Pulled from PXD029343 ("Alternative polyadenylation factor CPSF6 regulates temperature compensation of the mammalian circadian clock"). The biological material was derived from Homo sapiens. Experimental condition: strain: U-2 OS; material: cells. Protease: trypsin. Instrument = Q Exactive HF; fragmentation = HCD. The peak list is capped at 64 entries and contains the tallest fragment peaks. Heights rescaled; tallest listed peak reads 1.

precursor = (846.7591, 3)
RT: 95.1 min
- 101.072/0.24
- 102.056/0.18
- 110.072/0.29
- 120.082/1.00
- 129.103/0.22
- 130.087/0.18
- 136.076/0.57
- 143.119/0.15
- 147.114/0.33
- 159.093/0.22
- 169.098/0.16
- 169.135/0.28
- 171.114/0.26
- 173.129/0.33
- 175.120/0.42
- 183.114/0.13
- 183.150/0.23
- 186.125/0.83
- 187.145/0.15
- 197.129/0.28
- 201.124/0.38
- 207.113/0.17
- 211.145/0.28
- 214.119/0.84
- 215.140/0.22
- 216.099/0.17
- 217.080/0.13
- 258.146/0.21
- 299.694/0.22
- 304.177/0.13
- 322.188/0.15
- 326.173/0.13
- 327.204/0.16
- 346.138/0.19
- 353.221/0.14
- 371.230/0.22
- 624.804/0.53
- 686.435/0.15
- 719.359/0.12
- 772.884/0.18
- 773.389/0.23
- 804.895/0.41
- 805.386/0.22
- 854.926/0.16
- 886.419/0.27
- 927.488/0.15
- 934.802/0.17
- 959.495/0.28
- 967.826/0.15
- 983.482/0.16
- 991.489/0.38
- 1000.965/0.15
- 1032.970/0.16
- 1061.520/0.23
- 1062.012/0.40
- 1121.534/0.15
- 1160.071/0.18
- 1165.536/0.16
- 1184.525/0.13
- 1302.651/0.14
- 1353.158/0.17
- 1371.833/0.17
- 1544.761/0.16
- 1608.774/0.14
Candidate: NVITEPIYPEVVHM[Oxidation]FAVNM[Oxidation]FR
Reliability: probable, 90%
Precursor mass error: +4.2 ppm; Intensity explained: 39%; Bond coverage: 7 of 20; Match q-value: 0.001; Observed mass: 2537.255 Da; Order not shown by the fragments: N1-V2, T4-E5, P6-I7, P9-M19
Ion assignments: Imm-E (102.056), Imm-H (110.072), Imm-F (120.082), Imm-Y (136.076), y1 (175.120), a2 (186.125), b2 (214.119), y2-H2O (304.177), y2 (322.188), PEV internal (326.173), b3 (327.204), y13²⁺ (804.895), y14²⁺ (886.419), y16-CH4SO²⁺ (959.495), y8-CH4SO (983.482), y16²⁺ (991.489), y13 (1608.774)